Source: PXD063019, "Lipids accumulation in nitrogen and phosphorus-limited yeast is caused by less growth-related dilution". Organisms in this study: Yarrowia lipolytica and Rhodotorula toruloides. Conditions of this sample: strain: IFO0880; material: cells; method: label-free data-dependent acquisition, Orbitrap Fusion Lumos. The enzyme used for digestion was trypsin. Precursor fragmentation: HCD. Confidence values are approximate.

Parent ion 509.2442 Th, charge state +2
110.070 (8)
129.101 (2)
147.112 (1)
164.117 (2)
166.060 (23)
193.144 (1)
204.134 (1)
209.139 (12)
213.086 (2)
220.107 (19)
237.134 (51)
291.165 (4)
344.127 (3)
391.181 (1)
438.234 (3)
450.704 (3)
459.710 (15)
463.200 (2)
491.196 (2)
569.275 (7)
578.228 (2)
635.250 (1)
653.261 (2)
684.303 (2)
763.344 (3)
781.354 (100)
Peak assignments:
147.112 → y(1)
204.134 → y(2)
291.165 → y(3)
438.234 → y(4)
569.275 → y(5)
684.303 → y(6)
781.354 → y(7)
391.181 → y(7)²⁺
459.710 → y(8)²⁺
237.134 → b(2)
129.101 → y(1)-H2O
763.344 → y(7)-H2O
450.704 → y(8)-H2O²⁺
209.139 → a(2)
213.086 → int. PD
344.127 → int. PDM
491.196 → int. PDMF
578.228 → int. PDMFS
635.250 → int. PDMFSG
110.070 → immonium H
Proposed sequence: VHPDMFSGK
Certainty: very high
Calculated monoisotopic mass: 1016.4750 Da | Precursor error: -1.1 ppm | Bond coverage: 8 of 8 | Measured neutral mass: 1016.474 Da